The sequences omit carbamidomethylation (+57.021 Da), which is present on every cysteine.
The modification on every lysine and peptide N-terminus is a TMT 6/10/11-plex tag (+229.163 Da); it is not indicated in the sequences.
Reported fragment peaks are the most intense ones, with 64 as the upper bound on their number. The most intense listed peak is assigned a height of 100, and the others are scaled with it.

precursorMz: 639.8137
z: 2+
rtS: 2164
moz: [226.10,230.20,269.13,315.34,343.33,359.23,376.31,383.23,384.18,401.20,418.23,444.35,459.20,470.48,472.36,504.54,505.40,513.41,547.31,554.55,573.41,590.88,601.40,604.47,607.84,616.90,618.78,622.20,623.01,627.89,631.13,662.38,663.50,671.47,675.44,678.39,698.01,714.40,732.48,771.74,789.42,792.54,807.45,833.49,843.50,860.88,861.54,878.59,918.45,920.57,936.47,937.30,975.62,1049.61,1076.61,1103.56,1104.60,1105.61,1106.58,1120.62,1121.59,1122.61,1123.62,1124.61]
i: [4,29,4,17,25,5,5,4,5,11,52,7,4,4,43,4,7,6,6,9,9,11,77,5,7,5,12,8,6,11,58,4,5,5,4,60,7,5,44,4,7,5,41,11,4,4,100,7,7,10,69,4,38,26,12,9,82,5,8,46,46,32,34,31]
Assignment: IEEMENER, 0.99
PTMs: only the fixed ones
Calculated monoisotopic mass: 1277.6125 Da
Bond coverage: 7 of 7
From protein: Structural maintenance of chromosomes protein 5 (SMC5, Q8IY18)
Residues: 310-317
Taxon: Homo sapiens
Ion assignments: {"a1": 315.34, "b1": 343.33, "y3-NH3": 401.20, "y3": 418.23, "a2": 444.35, "b2": 472.36, "y4": 547.31, "a3": 573.41, "b3": 601.40, "parent-H2O(2+)": 631.13, "y5": 678.39, "b4-H2O": 714.40, "b4": 732.48, "y6-H2O": 789.42, "y6": 807.45, "a5": 833.49, "b5-H2O": 843.50, "b5": 861.54, "y7-H2O": 918.45, "y7": 936.47, "y7+i": 937.30, "b6": 975.62, "a7": 1076.61, "b7": 1104.60, "b7+i": 1105.61}

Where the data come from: The analysed material came from Homo sapiens. Recorded for this sample: run type: fraction series; strain: Jurkat; material: cells; health: T-cell acute lymphoblastic leukemia cell line; time: 4 hours; tmt channels: vehicle (DMSO) x3, ALV1 1 µM, ALV2 1 µM; fraction: 13. The peptides come from proteins digested with trypsin. MS/MS on Orbitrap Fusion Lumos, fragmentation by CID. Fragment masses are of low resolution, good to about 0.5 m/z.